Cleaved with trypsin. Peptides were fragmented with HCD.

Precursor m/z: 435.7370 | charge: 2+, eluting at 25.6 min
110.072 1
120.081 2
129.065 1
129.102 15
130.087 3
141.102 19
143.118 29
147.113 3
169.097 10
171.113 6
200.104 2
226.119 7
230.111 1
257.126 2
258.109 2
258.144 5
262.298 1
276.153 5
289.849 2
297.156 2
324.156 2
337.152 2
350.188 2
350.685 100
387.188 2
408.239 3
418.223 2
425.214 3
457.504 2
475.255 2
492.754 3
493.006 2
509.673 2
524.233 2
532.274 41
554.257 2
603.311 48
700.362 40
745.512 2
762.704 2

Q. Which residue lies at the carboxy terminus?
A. Lysine [K].

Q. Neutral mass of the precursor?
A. 869.459 Da, i.e. (m/z − 1.00728) × 2.

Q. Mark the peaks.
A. 129.065 = AG internal; 129.102 = y1-H2O; 130.087 = y1-NH3; 141.102 = PA-CO internal; 143.118 = a2; 147.113 = y1; 169.097 = PA internal; 171.113 = b2; 200.104 = AQ internal; 226.119 = PAG internal; 257.126 = GAQ internal; 258.109 = QE internal; 258.144 = y2-H2O; 276.153 = y2; 297.156 = PAGA internal; 350.685 = y7++; 387.188 = y3-NH3; 425.214 = PAGAQ internal; 475.255 = y4; 532.274 = y5; 554.257 = PAGAQE internal; 603.311 = y6; 700.362 = y7

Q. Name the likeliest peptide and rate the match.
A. GLPAGAQEK
Confidence: high, 99%

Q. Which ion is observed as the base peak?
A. m/z 350.685 is identified as y7++, representing the last 7 residues (PAGAQEK), charge 2+.

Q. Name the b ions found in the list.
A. b2.

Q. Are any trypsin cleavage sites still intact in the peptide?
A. None were missed.